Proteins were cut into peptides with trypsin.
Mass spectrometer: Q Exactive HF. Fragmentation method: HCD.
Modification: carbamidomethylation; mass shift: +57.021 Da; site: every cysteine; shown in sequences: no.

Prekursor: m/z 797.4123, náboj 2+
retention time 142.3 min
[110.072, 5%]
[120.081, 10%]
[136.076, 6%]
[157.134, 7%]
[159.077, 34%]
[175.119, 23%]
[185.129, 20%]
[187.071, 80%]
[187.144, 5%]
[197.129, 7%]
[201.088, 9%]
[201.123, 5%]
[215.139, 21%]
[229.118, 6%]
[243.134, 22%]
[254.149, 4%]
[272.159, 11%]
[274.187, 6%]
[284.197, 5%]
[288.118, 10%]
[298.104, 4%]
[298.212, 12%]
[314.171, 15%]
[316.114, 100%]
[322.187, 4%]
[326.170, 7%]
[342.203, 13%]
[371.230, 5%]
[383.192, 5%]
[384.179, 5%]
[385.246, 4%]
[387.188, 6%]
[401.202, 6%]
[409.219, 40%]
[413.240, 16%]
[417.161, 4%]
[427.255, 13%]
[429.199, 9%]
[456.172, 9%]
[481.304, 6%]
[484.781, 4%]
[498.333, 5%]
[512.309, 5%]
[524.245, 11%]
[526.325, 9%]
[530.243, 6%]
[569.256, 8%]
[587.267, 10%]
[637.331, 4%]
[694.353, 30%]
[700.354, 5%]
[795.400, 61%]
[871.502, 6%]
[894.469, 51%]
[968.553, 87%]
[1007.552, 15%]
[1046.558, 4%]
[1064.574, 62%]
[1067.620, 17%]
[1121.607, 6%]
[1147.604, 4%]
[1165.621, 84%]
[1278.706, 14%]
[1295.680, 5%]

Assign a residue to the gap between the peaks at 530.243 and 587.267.
The residue matching the gap of 57.024 is glycine (G), residue mass 57.021.

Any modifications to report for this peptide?
No, nothing to report.

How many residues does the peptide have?
15 residues in total.

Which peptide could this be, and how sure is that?
DAEITGLVTGLDSFR
Estimated probability: 0.99

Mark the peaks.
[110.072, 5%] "unknown"
[120.081, 10%] "immonium F"
[136.076, 6%] "unknown"
[157.134, 7%] "unknown"
[159.077, 34%] "a2"
[175.119, 23%] "y1"
[185.129, 20%] "unknown"
[187.071, 80%] "b2"
[187.144, 5%] "IT-28 internal"
[197.129, 7%] "IT-18 internal"
[201.088, 9%] "AE internal"
[201.123, 5%] "VT internal"
[215.139, 21%] "IT internal"
[229.118, 6%] "LD internal"
[243.134, 22%] "EI internal"
[254.149, 4%] "ITG-18 internal"
[272.159, 11%] "ITG internal"
[274.187, 6%] "unknown"
[284.197, 5%] "unknown"
[288.118, 10%] "a3"
[298.104, 4%] "b3-18"
[298.212, 12%] "unknown"
[314.171, 15%] "AEI internal"
[316.114, 100%] "b3"
[322.187, 4%] "y2"
[326.170, 7%] "unknown"
[342.203, 13%] "unknown"
[371.230, 5%] "TGLV internal"
[383.192, 5%] "unknown"
[384.179, 5%] "unknown"
[385.246, 4%] "ITGL internal"
[387.188, 6%] "TGLD internal"
[401.202, 6%] "a4"
[409.219, 40%] "y3"
[413.240, 16%] "unknown"
[417.161, 4%] "unknown"
[427.255, 13%] "unknown"
[429.199, 9%] "b4"
[456.172, 9%] "unknown"
[481.304, 6%] "unknown"
[484.781, 4%] "unknown"
[498.333, 5%] "unknown"
[512.309, 5%] "unknown"
[524.245, 11%] "y4"
[526.325, 9%] "unknown"
[530.243, 6%] "b5"
[569.256, 8%] "b6-18"
[587.267, 10%] "b6"
[637.331, 4%] "y5"
[694.353, 30%] "y6"
[700.354, 5%] "b7"
[795.400, 61%] "y7"
[871.502, 6%] "unknown"
[894.469, 51%] "y8"
[968.553, 87%] "unknown"
[1007.552, 15%] "y9"
[1046.558, 4%] "y10-18"
[1064.574, 62%] "y10"
[1067.620, 17%] "unknown"
[1121.607, 6%] "unknown"
[1147.604, 4%] "y11-18"
[1165.621, 84%] "y11"
[1278.706, 14%] "y12"
[1295.680, 5%] "unknown"
Likely also present: LALEVVPGAIINEVR (2+, m/z 796.98): b2 185.13, y2 274.19, b3 298.21, b4 427.26, b5 526.33, y8 871.50, y9 968.55, y10 1067.62